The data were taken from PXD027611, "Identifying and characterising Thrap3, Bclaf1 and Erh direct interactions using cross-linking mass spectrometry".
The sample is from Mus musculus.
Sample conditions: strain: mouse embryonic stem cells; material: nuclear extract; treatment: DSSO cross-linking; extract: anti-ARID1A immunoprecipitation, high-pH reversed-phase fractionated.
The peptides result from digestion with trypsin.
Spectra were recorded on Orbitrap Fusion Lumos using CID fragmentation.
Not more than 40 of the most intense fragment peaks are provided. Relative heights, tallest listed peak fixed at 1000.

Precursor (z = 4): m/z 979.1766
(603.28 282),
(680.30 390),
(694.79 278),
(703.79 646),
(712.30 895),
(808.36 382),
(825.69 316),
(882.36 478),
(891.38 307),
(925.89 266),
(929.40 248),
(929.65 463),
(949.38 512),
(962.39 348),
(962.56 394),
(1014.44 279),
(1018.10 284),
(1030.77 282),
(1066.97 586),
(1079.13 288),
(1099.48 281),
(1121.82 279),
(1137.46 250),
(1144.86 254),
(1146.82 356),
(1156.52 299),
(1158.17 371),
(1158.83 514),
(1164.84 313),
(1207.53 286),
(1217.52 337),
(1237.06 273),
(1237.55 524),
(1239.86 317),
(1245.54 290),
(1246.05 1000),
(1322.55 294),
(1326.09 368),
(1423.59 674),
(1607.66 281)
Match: HDSYGNQFSTQGTPSSSPFPSQQTTM(+15.99)YQQQQQNY
Match confidence: 85%
PTMs: oxidation on M26
Chemical formula: C166H237N47O62S
Intensity explained: 39%
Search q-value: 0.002
Source protein: AT-rich interactive domain-containing protein 1A (Arid1a, A2BH40)
Termini: one end was not made by the enzyme
Residues the ladder does not order: H1-F8, S9-T10, Q11-G12, P14-S15, P18-M26, Y27-Q28, Q30-Y34
Peak annotations: 680.30 [y5], 808.36 [y6], 1099.48 [y8], 949.38 [b8], 1137.46 [b10], 1322.55 [b12], 1423.59 [b13], 712.30 [b13(2+)], 1607.66 [b15], 891.38 [b17(2+)], 703.79 [b13-NH3(2+)], 882.36 [b17-H2O(2+)], 1326.09 [b25-NH3(2+)], 603.28 [int(PSSSPF)]